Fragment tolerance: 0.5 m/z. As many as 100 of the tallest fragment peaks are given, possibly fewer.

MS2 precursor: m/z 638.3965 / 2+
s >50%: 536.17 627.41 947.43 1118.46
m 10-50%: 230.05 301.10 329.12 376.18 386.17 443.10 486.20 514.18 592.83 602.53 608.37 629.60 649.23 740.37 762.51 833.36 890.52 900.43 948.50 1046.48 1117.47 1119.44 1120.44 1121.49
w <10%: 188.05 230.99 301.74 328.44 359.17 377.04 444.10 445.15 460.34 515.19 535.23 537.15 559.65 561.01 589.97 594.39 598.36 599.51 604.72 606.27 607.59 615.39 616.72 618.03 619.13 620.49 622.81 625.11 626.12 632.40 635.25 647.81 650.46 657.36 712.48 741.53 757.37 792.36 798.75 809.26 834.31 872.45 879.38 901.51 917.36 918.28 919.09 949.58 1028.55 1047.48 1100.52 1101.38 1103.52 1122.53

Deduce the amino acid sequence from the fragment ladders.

Precursor m/z 638.3965, charge 2+, neutral mass 1274.778 Da.

y series, read from the C-terminus, beginning at water plus a proton (19.018):
y1 376.18: +357.16 = K(+229.16)
y2 536.17: +159.99 = C(+57.02)
y3 649.23: +113.06 = L/I
y4 762.51: +113.28 = L/I
y5 833.36: +70.85 = A
y6 890.52: +57.16 = G
y7 947.43: +56.91 = G
Intact peptide (MH+) less the final y ion: 328.36 = V with the terminal +229.16

Take a proton (1.007) as the start and read the b series from the N-terminus:
b1 329.12: +328.11 = V with the terminal +229.16
b2 386.17: +57.05 = G
b3 443.10: +56.93 = G
b4 514.18: +71.08 = A
b5 627.41: +113.23 = L/I
b6 740.37: +112.96 = L/I
b7 900.43: +160.06 = C(+57.02)
Going from the last b ion to the whole peptide (MH+ minus water): 357.35 = K(+229.16)

The match is (+229.16)-VGGALIC(+57.02)K(+229.16) (calculated mass 1274.779 Da). Note that the steps do not separate L from I.

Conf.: 0.99
Ion assignments: a1+ (301.10), b1+ (329.12), y1+ (376.18), y1+ iso1 (377.04), b2+ (386.17), b3+ (443.10), b3+ iso1 (444.10), a4+ (486.20), b4+ (514.18), b4+ iso1 (515.19), y2+ (536.17), y2+ iso1 (537.15), b5+ (627.41), parent-H2O++ (629.60), y3+ (649.23), a6+ (712.48), b6+ (740.37), b6+ iso1 (741.53), y4+ (762.51), y5+ (833.36), y5+ iso1 (834.31), y6+ (890.52), b7+ (900.43), b7+ iso1 (901.51), y7+ (947.43), y7+ iso1 (948.50)